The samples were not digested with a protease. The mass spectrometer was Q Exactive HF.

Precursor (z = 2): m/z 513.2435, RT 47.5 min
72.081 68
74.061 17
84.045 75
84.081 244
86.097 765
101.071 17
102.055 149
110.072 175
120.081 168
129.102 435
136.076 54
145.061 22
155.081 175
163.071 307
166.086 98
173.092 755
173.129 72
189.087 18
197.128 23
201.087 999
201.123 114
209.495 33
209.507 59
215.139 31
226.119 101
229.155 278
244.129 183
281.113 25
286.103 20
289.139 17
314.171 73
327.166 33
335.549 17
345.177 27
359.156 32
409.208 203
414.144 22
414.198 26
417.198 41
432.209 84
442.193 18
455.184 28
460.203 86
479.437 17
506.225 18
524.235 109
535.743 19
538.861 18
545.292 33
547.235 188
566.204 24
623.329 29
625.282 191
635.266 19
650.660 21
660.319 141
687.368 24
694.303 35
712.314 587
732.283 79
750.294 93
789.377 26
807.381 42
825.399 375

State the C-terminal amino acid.
Phenylalanine, F.

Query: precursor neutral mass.
1024.472 Da, found by subtracting 1.00728 from the m/z and multiplying the difference by 2.

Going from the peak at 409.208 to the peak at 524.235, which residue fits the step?
A residue mass of 115.027, that of aspartate (D), matches the observed gap of 115.027.

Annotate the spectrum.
[(166.086, "y(1)"), (281.113, "y(2)"), (409.208, "y(3)"), (524.235, "y(4)"), (625.282, "y(5)"), (712.314, "y(6)"), (825.399, "y(7)"), (201.087, "b(2)"), (314.171, "b(3)"), (506.225, "y(4)-H2O"), (694.303, "y(6)-H2O"), (807.381, "y(7)-H2O"), (173.092, "a(2)"), (173.129, "int(LS-CO)"), (189.087, "int(ST)"), (201.123, "int(LS)"), (244.129, "int(DK)"), (327.166, "int(TDK-H2O)"), (345.177, "int(TDK)"), (359.156, "int(DKD)"), (417.198, "int(LSTD)"), (432.209, "int(STDK)"), (460.203, "int(TDKD)"), (74.061, "immonium T"), (84.045, "immonium E-H2O"), (84.081, "immonium K-NH3"), (86.097, "immonium L/I"), (102.055, "immonium E"), (120.081, "immonium F")]

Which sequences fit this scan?
AELSTDKDF, near certain, 99%

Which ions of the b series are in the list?
b2 and b3.